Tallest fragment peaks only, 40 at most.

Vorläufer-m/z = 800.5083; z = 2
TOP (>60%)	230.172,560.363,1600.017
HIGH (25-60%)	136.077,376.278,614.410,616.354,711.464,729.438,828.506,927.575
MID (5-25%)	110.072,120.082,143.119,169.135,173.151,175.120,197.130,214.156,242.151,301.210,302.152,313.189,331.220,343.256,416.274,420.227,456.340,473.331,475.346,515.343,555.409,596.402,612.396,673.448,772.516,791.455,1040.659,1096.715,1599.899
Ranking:
  (tmt)-TGLDLVVIPSK(tmt) | 99%
Mods: a TMT 6/10/11-plex tag on the N-terminus and a TMT 6/10/11-plex tag on K11; Formula: C68[13C]8H132N14[15N]2O20; Calculated monoisotopic mass: 1599.0013 Da; Explained intensity: 54%; Backbone bonds with an ion: 7 of 10; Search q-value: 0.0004; Protein match: Hypothetical membrane associated protein (H16_A2637, Q0K8F2); Position in protein: 110-120; Order not fixed by the main ion series: G2-D4, P9-S10
Peak identities:
230.172  cleaved tag
331.220  b1
376.278  y1
473.331  a3
560.363  y3
616.354  b4
673.448  y4
729.438  b5
772.516  y5
828.506  b6
927.575  b7
1040.659  b8
1600.017  prec

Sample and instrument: Sample: Cupriavidus necator H16. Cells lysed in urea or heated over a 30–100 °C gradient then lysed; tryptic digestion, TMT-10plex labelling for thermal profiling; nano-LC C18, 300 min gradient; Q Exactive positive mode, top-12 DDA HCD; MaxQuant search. Sample conditions: strain: H16; material: cells. Proteins were subjected to digestion with trypsin. What were the spectra measured on? Q Exactive. Fragment m/z values are singly charged equivalents where a charge could be assigned, and as recorded otherwise.